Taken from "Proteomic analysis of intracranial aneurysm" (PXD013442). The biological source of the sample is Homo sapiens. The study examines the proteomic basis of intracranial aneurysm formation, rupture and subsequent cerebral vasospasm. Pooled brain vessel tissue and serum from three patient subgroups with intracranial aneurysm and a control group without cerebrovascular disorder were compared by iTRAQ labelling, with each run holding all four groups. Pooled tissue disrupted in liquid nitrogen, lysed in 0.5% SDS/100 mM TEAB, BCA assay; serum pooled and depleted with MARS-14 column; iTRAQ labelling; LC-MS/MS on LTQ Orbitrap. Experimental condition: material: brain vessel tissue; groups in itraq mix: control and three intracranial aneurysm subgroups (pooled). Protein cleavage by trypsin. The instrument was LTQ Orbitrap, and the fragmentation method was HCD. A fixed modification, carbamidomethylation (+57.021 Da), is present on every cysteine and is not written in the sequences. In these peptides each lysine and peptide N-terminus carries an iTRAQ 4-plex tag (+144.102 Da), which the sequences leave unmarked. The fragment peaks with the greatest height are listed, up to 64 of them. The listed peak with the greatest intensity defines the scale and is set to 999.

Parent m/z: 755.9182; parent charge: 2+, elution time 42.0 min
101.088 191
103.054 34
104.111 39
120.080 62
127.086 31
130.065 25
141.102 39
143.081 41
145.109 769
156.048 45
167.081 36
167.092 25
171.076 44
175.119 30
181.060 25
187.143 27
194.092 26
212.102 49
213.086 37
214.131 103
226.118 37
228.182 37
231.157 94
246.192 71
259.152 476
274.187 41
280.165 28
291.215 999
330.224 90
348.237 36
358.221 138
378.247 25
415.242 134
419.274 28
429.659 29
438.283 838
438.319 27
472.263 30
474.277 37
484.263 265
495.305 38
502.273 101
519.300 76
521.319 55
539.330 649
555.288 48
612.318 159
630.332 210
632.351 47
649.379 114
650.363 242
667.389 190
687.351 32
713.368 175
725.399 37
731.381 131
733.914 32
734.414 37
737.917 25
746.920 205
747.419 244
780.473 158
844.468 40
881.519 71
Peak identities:
ion	m/z
y1	291.215
y2	438.283
y3	539.330
y4	667.389
y5	780.473
y6	881.519
b1	259.152
b2	358.221
b3	415.242
b4	502.273
b5	630.332
b6	731.381
b7	844.468
y1-NH3	274.187
y3-H2O	521.319
y4-H2O	649.379
y4-NH3	650.363
b4-H2O	484.263
b5-H2O	612.318
b6-H2O	713.368
a1	231.157
a2	330.224
a4	474.277
p-H2O²⁺	746.920
p-NH3²⁺	747.419
imm(F)	120.080
whole tag	145.109
Proposed peptide: NVGSQTLQTFK, high
Modifications: only the fixed ones | Chemical formula: C61[13C]6H111N17[15N]2O20 | Mass error: -11.7 ppm | Backbone bonds with an ion: 10 of 10 | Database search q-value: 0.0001 | Protein: Integrin alpha-IIb (ITGA2B, P08514) | Residues: 109-119 | Precursor neutral mass: 1509.822 Da | Stretches of unproven order: none